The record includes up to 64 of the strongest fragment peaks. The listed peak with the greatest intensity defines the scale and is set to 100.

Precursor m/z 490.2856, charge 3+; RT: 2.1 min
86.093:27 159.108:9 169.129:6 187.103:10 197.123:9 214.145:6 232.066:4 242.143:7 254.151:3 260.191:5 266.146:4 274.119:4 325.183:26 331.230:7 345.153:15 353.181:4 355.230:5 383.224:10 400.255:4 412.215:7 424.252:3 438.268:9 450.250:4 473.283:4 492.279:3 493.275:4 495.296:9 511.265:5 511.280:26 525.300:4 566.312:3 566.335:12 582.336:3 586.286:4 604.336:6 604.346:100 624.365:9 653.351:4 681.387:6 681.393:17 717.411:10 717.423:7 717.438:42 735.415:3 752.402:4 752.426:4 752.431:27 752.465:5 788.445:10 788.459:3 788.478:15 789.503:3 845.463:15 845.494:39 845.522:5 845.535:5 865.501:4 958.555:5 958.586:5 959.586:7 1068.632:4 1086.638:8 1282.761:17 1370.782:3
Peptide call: VSPVQLGAILC[Carbamidomethyl]ALK (0.99)
Formula: C66H117N17O18S | Matched intensity: 72% | From protein: Anthranilate phosphoribosyltransferase (trpD, P56737) | Protein's organism: Helicobacter pylori | Neutral mass: 1467.835 Da
Marked peaks:
- 604.346: y5
- 717.438: y6
- 845.494: y8
- 86.093: imm. L/I
- 752.431: b8
- 325.183: PVQ internal
- 511.280: b5
- 1282.761: y12
- 681.393: b7
- 345.153: LC[Carbamidomethyl]A internal
- 788.478: y7
- 566.335: PVQLGA internal
- 187.103: b2
- 383.224: b4
- 438.268: PVQL internal
- 495.296: PVQLG internal
- 159.108: a2
- 624.365: b6
- 1086.638: y10
- 412.215: SPVQ internal
- 331.230: y3
- 355.230: a4
- 260.191: y2
- 958.586: y9
- 266.146: b3-18
- 865.501: b9
- 274.119: LC[Carbamidomethyl] internal
- 493.275: b5-18
- 735.415: b8-17

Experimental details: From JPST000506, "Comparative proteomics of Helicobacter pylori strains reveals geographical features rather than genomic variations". Experimental condition: organism: Helicobacter pylori. The sample was digested using trypsin.